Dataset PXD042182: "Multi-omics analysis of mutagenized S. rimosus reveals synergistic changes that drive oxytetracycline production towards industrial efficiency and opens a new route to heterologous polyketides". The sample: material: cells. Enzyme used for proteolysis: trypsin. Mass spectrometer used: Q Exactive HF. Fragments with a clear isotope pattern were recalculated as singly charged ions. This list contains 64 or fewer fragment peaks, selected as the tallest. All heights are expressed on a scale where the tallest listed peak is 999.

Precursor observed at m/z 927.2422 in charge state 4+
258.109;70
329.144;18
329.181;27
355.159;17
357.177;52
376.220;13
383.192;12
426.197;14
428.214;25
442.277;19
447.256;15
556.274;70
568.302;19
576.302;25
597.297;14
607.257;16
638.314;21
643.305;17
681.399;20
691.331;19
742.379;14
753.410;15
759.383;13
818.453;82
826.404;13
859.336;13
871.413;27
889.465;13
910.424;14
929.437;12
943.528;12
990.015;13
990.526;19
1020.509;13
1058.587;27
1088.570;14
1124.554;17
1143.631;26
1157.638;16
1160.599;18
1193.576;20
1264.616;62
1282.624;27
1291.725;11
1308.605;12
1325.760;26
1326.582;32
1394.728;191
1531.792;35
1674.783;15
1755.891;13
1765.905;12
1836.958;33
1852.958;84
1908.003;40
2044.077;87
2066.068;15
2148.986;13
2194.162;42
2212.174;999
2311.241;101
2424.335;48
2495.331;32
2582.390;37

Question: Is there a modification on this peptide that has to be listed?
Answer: The answer is no.

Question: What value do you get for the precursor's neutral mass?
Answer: Using (m/z − 1.00728) × 4, the mass is 3704.940 Da.

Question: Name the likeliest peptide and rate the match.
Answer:
1. ADAVAQSVEGPVSALVPASALQLHPHATVVVDEAAASK (confident, 99%)

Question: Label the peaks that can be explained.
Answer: b3 = 258.109, a4 = 329.181, b4 = 357.177, y4 = 376.220, int. VEGP = 383.192, b5 = 428.214, y5 = 447.256, b6 = 556.274, y6 = 576.302, b7 = 643.305, y7 = 691.331, b8 = 742.379, b9 = 871.413, y9 = 889.465, b10-H2O = 910.424, y18++ = 943.528, b12 = 1124.554, y12 = 1160.599, b13-H2O = 1193.576, b14-H2O = 1264.616, b14 = 1282.624, y26++ = 1291.725, y14 = 1394.728, y15 = 1531.792, y17-NH3 = 1755.891, y20 = 2044.077, y22-H2O = 2194.162, y22 = 2212.174, y23 = 2311.241, y24 = 2424.335, y25 = 2495.331, y26 = 2582.390

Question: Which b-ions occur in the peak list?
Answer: b3, b4, b5, b6, b7, b8, b9, b12 and b14.

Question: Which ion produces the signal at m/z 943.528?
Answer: At m/z 943.528 the ion is y18++, which denotes the last 18 residues (LQLHPHATVVVDEAAASK), charge 2+.